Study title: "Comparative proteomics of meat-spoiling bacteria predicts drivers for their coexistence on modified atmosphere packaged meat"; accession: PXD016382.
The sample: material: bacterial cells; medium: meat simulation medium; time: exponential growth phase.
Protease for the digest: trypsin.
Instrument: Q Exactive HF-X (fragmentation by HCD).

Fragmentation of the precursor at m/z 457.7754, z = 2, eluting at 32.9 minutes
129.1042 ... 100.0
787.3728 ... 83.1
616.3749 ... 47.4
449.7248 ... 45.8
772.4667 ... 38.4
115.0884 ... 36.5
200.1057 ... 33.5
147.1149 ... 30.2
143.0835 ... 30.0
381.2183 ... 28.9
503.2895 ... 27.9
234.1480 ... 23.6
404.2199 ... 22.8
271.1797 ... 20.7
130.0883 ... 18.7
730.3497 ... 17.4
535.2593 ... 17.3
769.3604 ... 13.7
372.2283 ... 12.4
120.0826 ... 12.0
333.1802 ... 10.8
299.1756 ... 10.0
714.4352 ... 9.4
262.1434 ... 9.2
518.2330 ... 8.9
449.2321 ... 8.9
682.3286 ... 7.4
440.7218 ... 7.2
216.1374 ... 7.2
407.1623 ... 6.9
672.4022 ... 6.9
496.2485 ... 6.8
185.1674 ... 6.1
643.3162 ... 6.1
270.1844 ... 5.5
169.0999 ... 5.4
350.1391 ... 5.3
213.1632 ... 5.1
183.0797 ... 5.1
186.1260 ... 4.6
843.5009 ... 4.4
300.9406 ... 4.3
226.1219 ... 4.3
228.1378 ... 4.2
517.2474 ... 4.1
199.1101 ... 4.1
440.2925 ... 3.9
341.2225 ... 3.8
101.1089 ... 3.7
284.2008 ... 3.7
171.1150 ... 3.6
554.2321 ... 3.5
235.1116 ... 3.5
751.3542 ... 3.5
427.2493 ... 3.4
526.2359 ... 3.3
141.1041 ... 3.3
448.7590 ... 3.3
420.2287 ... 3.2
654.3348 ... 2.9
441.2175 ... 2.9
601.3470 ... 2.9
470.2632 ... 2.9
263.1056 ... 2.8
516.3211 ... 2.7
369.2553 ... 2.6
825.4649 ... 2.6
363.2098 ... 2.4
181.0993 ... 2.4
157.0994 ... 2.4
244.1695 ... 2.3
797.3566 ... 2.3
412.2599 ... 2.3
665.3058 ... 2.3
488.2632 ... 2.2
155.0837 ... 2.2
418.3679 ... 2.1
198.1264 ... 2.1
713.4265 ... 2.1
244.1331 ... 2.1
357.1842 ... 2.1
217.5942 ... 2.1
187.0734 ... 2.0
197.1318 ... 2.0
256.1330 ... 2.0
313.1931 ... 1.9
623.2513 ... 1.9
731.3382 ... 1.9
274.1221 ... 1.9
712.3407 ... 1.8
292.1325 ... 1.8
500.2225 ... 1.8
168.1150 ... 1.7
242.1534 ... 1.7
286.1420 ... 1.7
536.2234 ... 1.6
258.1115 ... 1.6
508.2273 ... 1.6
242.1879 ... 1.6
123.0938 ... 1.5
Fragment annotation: 147.1149 = y1; 262.1434 = y2; 333.1802 = y3; 404.2199 = y4; 503.2895 = y5; 616.3749 = y6; 772.4667 = y8; 843.5009 = y9; 143.0835 = b2; 200.1057 = b3; 299.1756 = b4; 412.2599 = b5; 129.1042 = y1-H2O; 130.0883 = y1-NH3; 244.1331 = y2-H2O; 115.0884 = a2; 271.1797 = a4; 228.1378 = internal AGV; 242.1534 = internal VAA; 258.1115 = internal AAD; 270.1844 = internal GVI; 284.2008 = internal IVA; 341.2225 = internal AGVI; 357.1842 = internal VAAD; 369.2553 = internal GVIV; 101.1089 = K immonium
Match: AAGVIVAADK
Certainty: 99%
Runners-up: none
Elemental formula: C40H71N11O13 | Calculated mass: 913.5233 Da | Mass error: +14.2 ppm | Matched intensity: 49% | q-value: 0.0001 | Order not shown by the fragments: none
Likely also present: KGSFDFSK [z=2] - 186.1260 = b2; 234.1480 = y2; 381.2183 = y3; 420.2287 = b4; 496.2485 = y4; 535.2593 = b5; 643.3162 = y5; 682.3286 = b6; 730.3497 = y6; 769.3604 = b7; 787.3728 = y7